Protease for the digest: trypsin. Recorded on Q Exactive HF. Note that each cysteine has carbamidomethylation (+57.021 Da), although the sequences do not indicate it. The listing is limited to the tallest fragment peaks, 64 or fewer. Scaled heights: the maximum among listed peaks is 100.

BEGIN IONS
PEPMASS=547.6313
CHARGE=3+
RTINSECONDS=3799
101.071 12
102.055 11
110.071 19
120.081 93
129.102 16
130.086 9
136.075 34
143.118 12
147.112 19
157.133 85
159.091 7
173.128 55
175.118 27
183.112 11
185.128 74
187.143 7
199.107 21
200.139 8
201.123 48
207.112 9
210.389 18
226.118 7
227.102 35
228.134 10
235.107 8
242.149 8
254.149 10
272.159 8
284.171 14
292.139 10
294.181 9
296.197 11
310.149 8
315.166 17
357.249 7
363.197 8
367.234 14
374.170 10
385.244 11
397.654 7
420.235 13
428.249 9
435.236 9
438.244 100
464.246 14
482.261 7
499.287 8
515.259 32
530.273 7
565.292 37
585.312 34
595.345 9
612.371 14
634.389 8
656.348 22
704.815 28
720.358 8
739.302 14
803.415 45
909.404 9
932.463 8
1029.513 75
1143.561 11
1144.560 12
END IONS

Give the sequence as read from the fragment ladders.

The precursor sits at m/z 547.6313 with charge 3+, so the neutral mass is 1639.872 Da.

y ladder, read from the C-terminal end, beginning with water plus a proton (19.018):
y1 147.112: +128.094 = K
y2 284.171: +137.059 = H
y4 438.244: +154.073 = tentatively G + P, order unknown
y5 585.312: +147.068 = F
y6 656.348: +71.036 = A
y7 803.415: +147.067 = F
y8 932.463: +129.048 = E
y9 1029.513: +97.050 = P
y10 1143.561: +114.048 = N
From the last y ion to the whole peptide (MH+): 497.32 = residues not identified by this step

b series read N-terminus first; origin at a proton (1.007):
b2 185.128: +184.121 = tentatively A + L/I, order unknown
b4 385.244: +200.116 = tentatively L/I + S, or T + V, order unknown
b6 612.371: +227.127 = tentatively A + R, or L/I + N, or Q + V, order unknown

b 385.244 plus y 1143.561 differs from the neutral mass plus two protons by 113.08 = L/I

Partial sequence: (184.121 Da)(200.116 Da)LNPEFAF(154.073 Da)HK. L stands for leucine or isoleucine, which have the same mass.

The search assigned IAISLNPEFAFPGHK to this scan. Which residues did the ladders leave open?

184.121: IA, 184.121 by calculation
200.116: IS, 200.116 by calculation
154.073: PG, 154.074 by calculation
Total: 1639.872 Da calculated, 1639.872 Da from the precursor.

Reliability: confident, 98%
Fragment matches: 102.055 imm. E | 110.071 imm. H | 120.081 imm. F | 129.102 y1-H2O+ | 130.086 y1-NH3+ | 147.112 y1+ | 157.133 a2+ | 173.128 internal IS-CO | 183.112 internal IS-H2O | 185.128 b2+ | 199.107 internal PE-CO | 200.139 internal LN-CO | 201.123 internal IS | 227.102 internal PE | 228.134 internal LN | 254.149 internal AIS-H2O | 272.159 internal AIS | 284.171 y2+ | 292.139 internal PGH | 315.166 internal SLN | 357.249 a4+ | 367.234 b4-H2O+ | 374.170 internal PEF | 385.244 b4+ | 420.235 y4-H2O+ | 428.249 internal ISLN | 438.244 y4+ | 515.259 y9++ | 585.312 y5+ | 595.345 b6-NH3+ | 612.371 b6+ | 656.348 y6+ | 803.415 y7+ | 932.463 y8+ | 1029.513 y9+ | 1143.561 y10+ | 1144.560 y10+ 13C